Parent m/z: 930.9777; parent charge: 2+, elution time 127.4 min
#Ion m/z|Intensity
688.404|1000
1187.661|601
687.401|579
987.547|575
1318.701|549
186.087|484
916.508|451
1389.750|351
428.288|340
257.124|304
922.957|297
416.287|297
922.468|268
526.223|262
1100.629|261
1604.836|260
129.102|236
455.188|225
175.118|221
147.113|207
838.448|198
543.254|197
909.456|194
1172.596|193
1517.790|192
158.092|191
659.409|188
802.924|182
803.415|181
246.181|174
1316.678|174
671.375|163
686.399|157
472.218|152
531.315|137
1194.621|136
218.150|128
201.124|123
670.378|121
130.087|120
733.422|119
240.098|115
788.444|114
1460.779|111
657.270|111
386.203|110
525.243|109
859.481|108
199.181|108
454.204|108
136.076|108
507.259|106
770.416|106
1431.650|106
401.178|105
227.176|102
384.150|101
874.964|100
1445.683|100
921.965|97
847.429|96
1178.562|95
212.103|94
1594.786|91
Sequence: NAASGAAMSLAGAEKN(+0.98)GLVK (99%)
Modified residues: deamidation on N16
Monoisotopic mass: 1859.9411 Da
Precursor mass error: -0.1 ppm
Explained intensity: 62%
Source protein: Amino acid transporter heavy chain SLC3A2 (SLC3A2, P08195)
Organism: Homo sapiens
Precursor neutral mass: 1859.941 Da
Order not fixed by the main ion series: N1-A2, G17-L18
Assigned peaks:
y1-18: 129.102
y1-17: 130.087
y1: 147.113
a2: 158.092
b2: 186.087
int SL: 201.124
b3-17: 240.098
y2: 246.181
b3: 257.124
b5-17: 384.150
int GAEK: 386.203
b5: 401.178
y4: 416.287
b6-18: 454.204
b6-17: 455.188
b6: 472.218
b7-18: 525.243
b7-17: 526.223
y5: 531.315
b7: 543.254
b8-17: 657.270
y6: 659.409
y7: 788.444
y17^2: 802.924
y18^2: 838.448
y8: 859.481
y9: 916.508
parent-18^2: 921.965
parent-17^2: 922.468
y10: 987.547
y11: 1100.629
y12: 1187.661
y13: 1318.701
y14: 1389.750
b16: 1445.683
y15: 1460.779
y16: 1517.790
y17: 1604.836

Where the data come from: In terms of species, the sample is from Homo sapiens. Conditions of this sample: strain: LoVo. Fragmentation by HCD.